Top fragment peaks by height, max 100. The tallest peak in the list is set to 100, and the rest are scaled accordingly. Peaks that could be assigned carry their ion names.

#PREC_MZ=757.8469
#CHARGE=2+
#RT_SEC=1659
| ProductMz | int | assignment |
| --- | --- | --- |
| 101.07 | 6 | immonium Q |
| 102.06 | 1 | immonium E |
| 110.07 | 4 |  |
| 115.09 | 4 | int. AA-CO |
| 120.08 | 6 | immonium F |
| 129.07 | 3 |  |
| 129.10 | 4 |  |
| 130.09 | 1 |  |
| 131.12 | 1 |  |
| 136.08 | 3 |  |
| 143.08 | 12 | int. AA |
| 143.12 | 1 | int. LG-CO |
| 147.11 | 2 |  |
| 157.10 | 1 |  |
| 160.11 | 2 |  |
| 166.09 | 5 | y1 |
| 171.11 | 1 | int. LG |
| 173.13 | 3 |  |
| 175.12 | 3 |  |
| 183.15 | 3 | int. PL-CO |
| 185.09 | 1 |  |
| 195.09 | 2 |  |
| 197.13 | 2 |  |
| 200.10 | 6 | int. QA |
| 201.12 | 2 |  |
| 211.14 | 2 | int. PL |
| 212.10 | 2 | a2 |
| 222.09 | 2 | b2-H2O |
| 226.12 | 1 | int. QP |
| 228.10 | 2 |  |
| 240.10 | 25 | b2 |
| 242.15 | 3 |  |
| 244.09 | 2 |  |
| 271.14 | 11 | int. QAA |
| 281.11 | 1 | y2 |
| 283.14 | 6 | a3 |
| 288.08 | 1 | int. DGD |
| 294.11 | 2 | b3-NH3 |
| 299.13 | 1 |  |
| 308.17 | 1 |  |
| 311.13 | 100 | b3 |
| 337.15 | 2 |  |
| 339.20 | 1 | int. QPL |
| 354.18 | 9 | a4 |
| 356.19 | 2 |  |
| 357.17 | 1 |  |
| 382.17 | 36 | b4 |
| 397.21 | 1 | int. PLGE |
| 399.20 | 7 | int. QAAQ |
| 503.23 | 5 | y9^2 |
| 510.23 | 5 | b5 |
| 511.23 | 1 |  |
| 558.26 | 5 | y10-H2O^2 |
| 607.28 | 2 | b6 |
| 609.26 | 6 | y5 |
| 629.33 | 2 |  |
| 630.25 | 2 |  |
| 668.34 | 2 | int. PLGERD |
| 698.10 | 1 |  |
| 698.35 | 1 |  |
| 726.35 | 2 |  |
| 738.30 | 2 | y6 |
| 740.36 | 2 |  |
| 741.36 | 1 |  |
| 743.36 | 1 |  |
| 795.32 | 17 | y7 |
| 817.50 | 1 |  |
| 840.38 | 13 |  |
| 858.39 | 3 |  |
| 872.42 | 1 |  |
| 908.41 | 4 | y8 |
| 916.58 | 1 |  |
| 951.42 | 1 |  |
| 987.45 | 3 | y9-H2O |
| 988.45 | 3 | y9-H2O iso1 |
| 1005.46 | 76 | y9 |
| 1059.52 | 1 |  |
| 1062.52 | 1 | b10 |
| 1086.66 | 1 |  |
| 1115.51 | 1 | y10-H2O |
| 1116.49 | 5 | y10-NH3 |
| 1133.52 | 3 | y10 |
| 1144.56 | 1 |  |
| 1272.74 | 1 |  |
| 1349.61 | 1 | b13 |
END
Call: [Gln->pyro-Glu]-QQAAQPLGERDGDF (99%)
Modified residues: cyclisation to pyroglutamate on the N-terminus
Calculated monoisotopic mass: 1513.6797 Da
Bonds covered: 11 of 13
Source protein: Ethanolamine-phosphate cytidylyltransferase (PCYT2, Q99447)
Position in protein: 376-389
Protein's organism: Homo sapiens
Measured neutral mass: 1513.679 Da
Stretches of unproven order: Q1-Q2, D11-G12

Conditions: Source species: Homo sapiens. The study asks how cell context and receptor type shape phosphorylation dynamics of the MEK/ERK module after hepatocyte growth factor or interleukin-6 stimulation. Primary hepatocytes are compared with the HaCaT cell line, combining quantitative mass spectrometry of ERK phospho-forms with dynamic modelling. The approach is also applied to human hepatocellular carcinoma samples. Dissociation method: HCD.